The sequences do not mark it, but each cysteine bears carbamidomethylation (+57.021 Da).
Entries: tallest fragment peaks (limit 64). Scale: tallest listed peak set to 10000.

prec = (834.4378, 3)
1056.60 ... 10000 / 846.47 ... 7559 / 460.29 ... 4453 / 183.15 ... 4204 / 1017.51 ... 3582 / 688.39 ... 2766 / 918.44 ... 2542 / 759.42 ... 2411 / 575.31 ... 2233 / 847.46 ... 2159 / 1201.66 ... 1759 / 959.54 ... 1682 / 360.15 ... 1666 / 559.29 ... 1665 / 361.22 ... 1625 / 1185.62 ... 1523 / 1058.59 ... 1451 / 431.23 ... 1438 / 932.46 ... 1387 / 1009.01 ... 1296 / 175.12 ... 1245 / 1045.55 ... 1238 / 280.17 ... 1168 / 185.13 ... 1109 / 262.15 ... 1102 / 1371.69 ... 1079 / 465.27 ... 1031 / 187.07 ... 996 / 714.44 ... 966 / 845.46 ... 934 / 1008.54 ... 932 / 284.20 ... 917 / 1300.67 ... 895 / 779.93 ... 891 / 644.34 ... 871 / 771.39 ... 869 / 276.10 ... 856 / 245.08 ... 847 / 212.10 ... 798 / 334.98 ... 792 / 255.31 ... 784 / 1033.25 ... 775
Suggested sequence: ALVM[+15.9949]QPDFVIADEPISALDVSVR
Match confidence: very high
Molecular formula: C111H181N27O36S
Monoisotopic mass: 2500.2883 Da
Error: +1.3 ppm
Backbone bonds with an ion: 16 of 22
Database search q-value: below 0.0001
Source protein: Oligopeptide transport ATP-binding protein AmiF (amiF, P18766)
Location: 164-186
Protein's organism: Streptococcus pneumoniae
Order not fixed by the main ion series: A1-L2, P6-F8, D12-E13, S16-A17, S21-V22
Labelled peaks: 175.12 [y1], 185.13 [b2], 187.07 [int AD], 245.08 [int DE], 276.10 [int M[+15.9949]Q], 284.20 [b3], 360.15 [int PDF], 361.22 [y3], 431.23 [b4], 460.29 [y4], 559.29 [b5], 575.31 [y5], 688.39 [y6], 846.47 [y8], 918.44 [b8], 959.54 [y9], 1017.51 [b9], 1056.60 [y10], 1300.67 [y12], 1371.69 [y13]

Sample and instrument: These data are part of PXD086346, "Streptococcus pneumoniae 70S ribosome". Sample source (organism): Streptococcus pneumoniae TIGR4. Experimental condition: strain: TIGR4; material: purified 70S ribosome; genotype: wild type; extract: in-gel trypsin digest, three gel slices. Proteolytic enzyme: trypsin. Data were collected on Q Exactive HF.